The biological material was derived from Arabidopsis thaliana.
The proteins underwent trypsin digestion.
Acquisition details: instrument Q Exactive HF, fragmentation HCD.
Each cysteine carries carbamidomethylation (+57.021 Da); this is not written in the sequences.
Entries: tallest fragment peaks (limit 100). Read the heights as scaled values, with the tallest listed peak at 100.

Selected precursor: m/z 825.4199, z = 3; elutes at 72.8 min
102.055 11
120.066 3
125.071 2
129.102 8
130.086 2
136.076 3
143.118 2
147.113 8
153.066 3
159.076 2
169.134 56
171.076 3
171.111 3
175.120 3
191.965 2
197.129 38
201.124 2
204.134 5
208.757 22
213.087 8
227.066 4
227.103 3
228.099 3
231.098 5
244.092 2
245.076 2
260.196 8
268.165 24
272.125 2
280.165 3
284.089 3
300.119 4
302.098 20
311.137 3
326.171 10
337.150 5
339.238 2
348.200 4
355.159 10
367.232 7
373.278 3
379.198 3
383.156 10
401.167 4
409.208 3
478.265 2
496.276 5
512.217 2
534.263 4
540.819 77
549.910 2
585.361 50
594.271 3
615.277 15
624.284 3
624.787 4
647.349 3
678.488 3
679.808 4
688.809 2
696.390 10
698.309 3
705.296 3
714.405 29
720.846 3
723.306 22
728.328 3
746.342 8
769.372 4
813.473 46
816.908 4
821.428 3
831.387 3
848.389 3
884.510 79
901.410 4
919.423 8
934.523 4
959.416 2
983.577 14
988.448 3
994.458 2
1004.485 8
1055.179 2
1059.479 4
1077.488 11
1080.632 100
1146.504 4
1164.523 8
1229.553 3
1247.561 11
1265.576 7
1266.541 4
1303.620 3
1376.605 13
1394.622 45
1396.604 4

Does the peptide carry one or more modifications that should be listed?
No, there is none to report.

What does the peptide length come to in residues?
It has 24 residues.

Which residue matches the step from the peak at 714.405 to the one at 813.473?
Delta = 99.068; match: valine (V) (residue mass 99.068).

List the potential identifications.
EDGVQGHPVSASTEPVAVEPDILK
Estimated probability: 0.99
Could also be: none found

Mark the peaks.
mz,ion
147.113,y1
260.196,y2
373.278,y3
585.361,y5
714.405,y6
813.473,y7
884.510,y8
983.577,y9
1080.632,y10
540.819,y10^2+
245.076,b2
302.098,b3
401.167,b4
723.306,b7
919.423,b9
1077.488,b11
1164.523,b12
1265.576,b13
1394.622,b14
746.342,b15^2+
831.387,b17^2+
129.102,y1-18
130.086,y1-17
696.390,y6-18
647.349,y12-17^2+
227.066,b2-18
284.089,b3-18
383.156,b4-18
705.296,b7-18
901.410,b9-18
988.448,b10-18
1059.479,b11-18
1247.561,b13-18
624.284,b13-18^2+
1376.605,b14-18
688.809,b14-18^2+
102.055,a1
143.118,int. VA-28
159.076,int. SA
169.134,int. PV-28
171.111,int. VA
197.129,int. PV
213.087,int. PD
227.103,int. EP
231.098,int. TE
268.165,int. PVA
272.125,int. DGV
326.171,int. EPV
367.232,int. PVAV
496.276,int. PVAVE
624.787,b13-18^2+ iso1

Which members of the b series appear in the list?
b2, b3, b4, b7, b9, b11, b12, b13, b14, b15 and b17.